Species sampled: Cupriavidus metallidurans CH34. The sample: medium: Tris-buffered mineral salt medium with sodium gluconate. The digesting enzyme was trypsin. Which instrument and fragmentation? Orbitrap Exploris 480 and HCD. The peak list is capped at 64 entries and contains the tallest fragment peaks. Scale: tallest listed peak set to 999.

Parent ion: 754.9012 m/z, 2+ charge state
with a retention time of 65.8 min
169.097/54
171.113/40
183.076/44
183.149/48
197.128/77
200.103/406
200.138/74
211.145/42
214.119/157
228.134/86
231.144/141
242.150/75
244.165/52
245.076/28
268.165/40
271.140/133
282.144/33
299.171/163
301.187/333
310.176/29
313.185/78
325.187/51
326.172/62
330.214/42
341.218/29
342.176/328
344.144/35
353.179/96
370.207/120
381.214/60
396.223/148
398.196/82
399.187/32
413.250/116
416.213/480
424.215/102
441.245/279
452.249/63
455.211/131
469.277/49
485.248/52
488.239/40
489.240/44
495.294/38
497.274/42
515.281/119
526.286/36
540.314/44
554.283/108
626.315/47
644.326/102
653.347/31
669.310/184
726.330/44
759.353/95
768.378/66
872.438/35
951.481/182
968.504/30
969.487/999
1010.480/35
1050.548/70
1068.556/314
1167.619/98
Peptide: AAAQVVPIDEVN(+0.98)GPK [99%]
Elemental formula: C66H109N17O23 | Monoisotopic mass: 1507.7882 Da | Precursor mass error: -0.2 ppm | Bond coverage: 11 of 14 | Protein: 4-hydroxy-tetrahydrodipicolinate reductase (Rmet_3210, Q1LIE4) | Stretches of unproven order: P14-K15
Peak labels:
- 183.15: int(PI-CO)
- 197.13: int(VP)
- 200.10: int(AQ)
- 200.14: int(QV-CO)
- 211.15: int(PI)
- 214.12: b3
- 228.13: int(QV)
- 244.17: y2
- 245.08: int(DE)
- 271.14: int(AAQ)
- 299.17: int(AQV)
- 301.19: y3
- 326.17: int(PID)
- 342.18: b4
- 344.14: int(DEV)
- 370.21: int(AAQV)
- 399.19: y4-NH3
- 413.25: a5
- 416.21: y4
- 424.22: b5-NH3
- 441.25: b5
- 455.21: int(PIDE)
- 485.25: y9 2+
- 515.28: y5
- 540.31: b6
- 554.28: int(PIDEV)
- 626.32: y6-H2O
- 644.33: y6
- 669.31: int(PIDEVN(+0.98))
- 759.35: y7
- 872.44: y8
- 951.48: y9-H2O
- 969.49: y9
- 1050.55: y10-H2O
- 1068.56: y10
- 1167.62: y11